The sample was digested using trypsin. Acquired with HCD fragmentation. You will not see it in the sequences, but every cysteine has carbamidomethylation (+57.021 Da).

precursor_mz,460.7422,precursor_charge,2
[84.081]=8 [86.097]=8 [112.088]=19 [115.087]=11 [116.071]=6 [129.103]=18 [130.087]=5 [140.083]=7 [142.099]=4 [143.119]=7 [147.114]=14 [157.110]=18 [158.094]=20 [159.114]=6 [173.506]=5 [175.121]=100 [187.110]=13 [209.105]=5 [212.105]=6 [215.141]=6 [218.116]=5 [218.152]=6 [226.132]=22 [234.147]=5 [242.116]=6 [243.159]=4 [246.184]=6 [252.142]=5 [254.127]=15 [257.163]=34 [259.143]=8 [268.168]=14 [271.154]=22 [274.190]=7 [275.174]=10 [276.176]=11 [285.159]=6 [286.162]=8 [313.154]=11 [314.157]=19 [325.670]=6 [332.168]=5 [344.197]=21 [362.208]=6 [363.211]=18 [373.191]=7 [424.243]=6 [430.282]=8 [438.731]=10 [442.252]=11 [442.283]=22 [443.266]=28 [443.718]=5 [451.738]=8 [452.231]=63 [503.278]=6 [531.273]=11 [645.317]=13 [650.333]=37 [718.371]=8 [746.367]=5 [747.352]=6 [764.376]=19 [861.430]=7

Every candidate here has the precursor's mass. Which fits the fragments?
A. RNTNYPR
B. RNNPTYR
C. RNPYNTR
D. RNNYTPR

RNPYNTR, listed as C. In terms of matched b and y ions, the counts are 6 for A, 6 for B, 8 for C and 6 for D.

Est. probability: 99%
Peak assignments: {"Imm-R-NH3": 112.088, "y1-H2O": 157.110, "y1-NH3": 158.094, "y1": 175.121, "internal NP": 212.105, "a2": 243.159, "b2-NH3": 254.127, "y2-NH3": 259.143, "b2": 271.154, "b5-H2O++": 314.157, "y5++": 325.670, "y3-NH3": 373.191, "precursor-H2O++": 451.738, "precursor-NH3++": 452.231, "a4": 503.278, "b4": 531.273, "b5": 645.317, "y5": 650.333, "a6": 718.371, "b6": 746.367, "y6-NH3": 747.352, "y6": 764.376}